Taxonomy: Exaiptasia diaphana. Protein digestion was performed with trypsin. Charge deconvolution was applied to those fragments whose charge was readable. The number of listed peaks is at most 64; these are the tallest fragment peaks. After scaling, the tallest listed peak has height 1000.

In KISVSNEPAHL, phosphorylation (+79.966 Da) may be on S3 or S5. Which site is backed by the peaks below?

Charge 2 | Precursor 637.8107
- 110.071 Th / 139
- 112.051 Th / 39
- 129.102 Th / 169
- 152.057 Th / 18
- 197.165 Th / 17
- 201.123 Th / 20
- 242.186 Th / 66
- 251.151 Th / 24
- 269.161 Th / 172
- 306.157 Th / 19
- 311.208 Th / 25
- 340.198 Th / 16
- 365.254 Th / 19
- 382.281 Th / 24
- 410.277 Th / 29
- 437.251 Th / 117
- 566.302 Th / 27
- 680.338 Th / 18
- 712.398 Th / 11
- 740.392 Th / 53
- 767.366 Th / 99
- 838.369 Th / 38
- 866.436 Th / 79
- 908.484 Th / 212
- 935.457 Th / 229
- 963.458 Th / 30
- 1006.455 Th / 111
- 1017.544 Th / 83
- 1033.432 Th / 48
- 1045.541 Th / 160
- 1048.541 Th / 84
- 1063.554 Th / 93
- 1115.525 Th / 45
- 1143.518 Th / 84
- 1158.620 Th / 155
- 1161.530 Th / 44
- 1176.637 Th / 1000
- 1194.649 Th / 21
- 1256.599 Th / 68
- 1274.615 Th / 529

The modified residue is S3: KIS(+79.97)VSNEPAHL. The observation of y7 at 767.366 and y8 at 866.436 is consistent with S3 and inconsistent with S5.

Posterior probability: 99%
Peak labels: imm. H at 110.071, b2 at 242.186, y2-18 at 251.151, y2 at 269.161, internal PAH at 306.157, b3-98 at 311.208, y3 at 340.198, b4-98 at 410.277, y4 at 437.251, y6 at 680.338, b7-98 at 740.392, y7 at 767.366, b7 at 838.369, y8 at 866.436, b9-98 at 908.484, y9-98 at 935.457, b9 at 1006.455, y9 at 1033.432, b10-98 at 1045.541, y10-98 at 1048.541, a10 at 1115.525, b10 at 1143.518, parent at 1274.615